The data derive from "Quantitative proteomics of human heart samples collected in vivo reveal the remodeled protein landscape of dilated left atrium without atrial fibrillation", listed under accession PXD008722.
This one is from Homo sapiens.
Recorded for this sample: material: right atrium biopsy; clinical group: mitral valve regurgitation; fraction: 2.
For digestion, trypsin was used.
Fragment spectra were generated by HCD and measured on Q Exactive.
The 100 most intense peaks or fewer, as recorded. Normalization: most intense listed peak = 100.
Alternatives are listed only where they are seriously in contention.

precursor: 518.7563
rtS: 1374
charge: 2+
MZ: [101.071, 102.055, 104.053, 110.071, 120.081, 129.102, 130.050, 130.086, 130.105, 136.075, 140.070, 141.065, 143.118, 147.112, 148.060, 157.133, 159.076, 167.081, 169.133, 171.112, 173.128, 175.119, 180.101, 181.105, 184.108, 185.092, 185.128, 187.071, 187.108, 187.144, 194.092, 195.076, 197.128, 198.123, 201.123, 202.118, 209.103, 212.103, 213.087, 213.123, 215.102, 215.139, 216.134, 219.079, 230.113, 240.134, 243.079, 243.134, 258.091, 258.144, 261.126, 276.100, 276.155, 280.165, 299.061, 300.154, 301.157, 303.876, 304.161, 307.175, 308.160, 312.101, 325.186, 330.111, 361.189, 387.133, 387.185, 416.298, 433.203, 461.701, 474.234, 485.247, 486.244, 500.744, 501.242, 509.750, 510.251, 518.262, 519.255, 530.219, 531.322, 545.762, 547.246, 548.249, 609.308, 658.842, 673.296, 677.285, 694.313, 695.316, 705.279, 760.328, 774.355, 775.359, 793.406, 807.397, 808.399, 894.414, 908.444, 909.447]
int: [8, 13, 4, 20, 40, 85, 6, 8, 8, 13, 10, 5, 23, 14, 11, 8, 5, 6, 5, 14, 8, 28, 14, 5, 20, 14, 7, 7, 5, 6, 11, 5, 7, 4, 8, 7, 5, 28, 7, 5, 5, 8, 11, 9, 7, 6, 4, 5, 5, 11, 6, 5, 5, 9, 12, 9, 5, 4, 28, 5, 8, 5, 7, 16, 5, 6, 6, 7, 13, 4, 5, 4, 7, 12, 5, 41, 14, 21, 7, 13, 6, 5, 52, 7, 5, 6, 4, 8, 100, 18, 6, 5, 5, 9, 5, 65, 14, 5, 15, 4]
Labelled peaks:
- 175.119: y1
- 304.161: y2
- 433.203: y3
- 547.246: y4
- 694.313: y5
- 807.397: y6
- 908.444: y7
- 230.113: b2
- 530.219: y4-NH3
- 677.285: y5-NH3
- 212.103: b2-H2O
- 213.087: b2-NH3
- 325.186: b3-H2O
- 101.071: a1
- 202.118: a2
- 509.750: precursor-H2O(2+)
- 187.144: internal TI-CO
- 197.128: internal TI-H2O
- 215.139: internal TI
- 102.055: immonium E
- 120.081: immonium F
- 510.251: precursor-H2O(2+) isotope
- 548.249: y4 isotope
- 695.316: y5 isotope
- 808.399: y6 isotope
- 909.447: y7 isotope
Candidate peptides:
1. QTIFNEER (0.99)
Mods: none | Calculated monoisotopic mass: 1035.4985 Da | Explained intensity: 46% | Cleavages seen: 7 of 7 | Protein: Coiled-coil domain-containing protein 141 (CCDC141, Q6ZP82) | Position in protein: 1149-1156 | Organism: Homo sapiens | Neutral mass: 1035.498 Da | Order taken from the database: none